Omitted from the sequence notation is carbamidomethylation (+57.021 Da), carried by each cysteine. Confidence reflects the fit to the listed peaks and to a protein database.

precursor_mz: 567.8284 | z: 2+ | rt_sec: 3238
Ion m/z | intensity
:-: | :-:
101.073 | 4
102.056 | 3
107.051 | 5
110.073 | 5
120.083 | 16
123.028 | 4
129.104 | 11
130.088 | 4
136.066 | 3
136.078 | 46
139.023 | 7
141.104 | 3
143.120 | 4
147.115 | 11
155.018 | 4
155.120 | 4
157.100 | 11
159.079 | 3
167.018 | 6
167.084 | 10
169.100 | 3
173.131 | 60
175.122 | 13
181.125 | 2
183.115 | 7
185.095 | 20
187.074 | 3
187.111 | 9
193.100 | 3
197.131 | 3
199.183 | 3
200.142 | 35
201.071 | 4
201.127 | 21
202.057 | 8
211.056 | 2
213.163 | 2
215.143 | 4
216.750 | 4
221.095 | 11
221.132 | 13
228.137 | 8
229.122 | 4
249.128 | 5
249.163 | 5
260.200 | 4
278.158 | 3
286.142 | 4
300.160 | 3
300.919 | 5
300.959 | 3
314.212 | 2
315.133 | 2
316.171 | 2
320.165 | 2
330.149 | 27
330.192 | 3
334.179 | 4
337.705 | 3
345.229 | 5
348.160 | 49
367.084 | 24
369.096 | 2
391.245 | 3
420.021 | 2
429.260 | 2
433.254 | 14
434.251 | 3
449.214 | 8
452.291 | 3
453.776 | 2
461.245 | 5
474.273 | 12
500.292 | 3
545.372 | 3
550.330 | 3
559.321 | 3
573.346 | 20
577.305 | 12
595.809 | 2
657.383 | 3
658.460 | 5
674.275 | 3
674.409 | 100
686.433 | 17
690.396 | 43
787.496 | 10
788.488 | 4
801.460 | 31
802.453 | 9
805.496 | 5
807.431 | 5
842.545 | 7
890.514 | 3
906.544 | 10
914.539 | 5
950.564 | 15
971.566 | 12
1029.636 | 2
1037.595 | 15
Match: PSYIPAFIAR (99%)
Mods: none
Bonds covered: 5 of 9
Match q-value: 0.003
Species: Brochothrix thermosphacta
Order not shown by the fragments: P5-A9
Peak assignments: F immonium = 120.083 | Y immonium = 136.078 | a2 = 157.100 | b2-H2O = 167.084 | y1 = 175.122 | b2 = 185.095 | internal-PAF = 316.171 | a3 = 320.165 | b3-H2O = 330.149 | y6^2 = 337.705 | b3 = 348.160 | a4 = 433.254 | b4 = 461.245 | internal-PAFIA = 500.292 | y6-NH3 = 657.383 | y6 = 674.409 | y7 = 787.496 | y8 = 950.564 | y9 = 1037.595

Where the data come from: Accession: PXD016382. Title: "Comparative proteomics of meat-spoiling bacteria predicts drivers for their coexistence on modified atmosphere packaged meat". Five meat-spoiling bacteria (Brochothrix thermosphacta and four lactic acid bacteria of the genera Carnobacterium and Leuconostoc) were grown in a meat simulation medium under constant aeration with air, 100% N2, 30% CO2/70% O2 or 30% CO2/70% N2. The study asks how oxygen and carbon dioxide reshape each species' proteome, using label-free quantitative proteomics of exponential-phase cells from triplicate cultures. Protein cleavage by trypsin. Instrument and fragmentation method: Q Exactive HF-X, HCD.